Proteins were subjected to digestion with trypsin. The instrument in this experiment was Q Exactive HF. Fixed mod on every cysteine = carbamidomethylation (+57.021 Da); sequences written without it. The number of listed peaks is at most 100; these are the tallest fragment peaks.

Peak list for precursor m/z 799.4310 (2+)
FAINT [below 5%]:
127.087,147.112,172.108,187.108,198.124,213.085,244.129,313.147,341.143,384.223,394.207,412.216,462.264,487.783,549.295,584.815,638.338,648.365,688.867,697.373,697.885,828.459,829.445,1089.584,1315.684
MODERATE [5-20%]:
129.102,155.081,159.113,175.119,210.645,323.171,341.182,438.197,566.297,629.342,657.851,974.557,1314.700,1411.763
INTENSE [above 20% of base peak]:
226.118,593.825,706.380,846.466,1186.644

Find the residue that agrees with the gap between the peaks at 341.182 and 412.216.
Peak-to-peak difference 71.034; matches alanine (A), residue mass 71.037.

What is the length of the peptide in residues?
16 residues in total.

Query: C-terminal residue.
Arginine (R).

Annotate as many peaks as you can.
- 175.12: y1+
- 462.26: y4+
- 549.30: y5+
- 648.37: y6+
- 846.47: y8+
- 974.56: y9+
- 487.78: y9++
- 1089.58: y10+
- 1186.64: y11+
- 593.83: y11++
- 629.34: y12++
- 1314.70: y13+
- 657.85: y13++
- 1411.76: y14+
- 706.38: y14++
- 187.11: b2+
- 341.18: b4+
- 412.22: b5+
- 828.46: y8-H2O+
- 829.45: y8-NH3+
- 584.82: y11-H2O++
- 697.37: y14-H2O++
- 323.17: b4-H2O+
- 394.21: b5-H2O+
- 159.11: a2+
- 384.22: a5+
- 127.09: int(PG-CO)
- 155.08: int(PG)
- 213.09: int(PD)
- 226.12: int(PGA)
- 244.13: int(DK)
- 341.14: int(GAPD)
- 438.20: int(PGAPD)

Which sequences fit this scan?
SVPGAPDKPTVSSVTR
Estimated confidence: confident, 99%

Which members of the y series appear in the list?
y1, y4, y5, y6, y8, y9, y10, y11, y12, y13 and y14.

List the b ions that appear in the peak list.
b2, b4 and b5.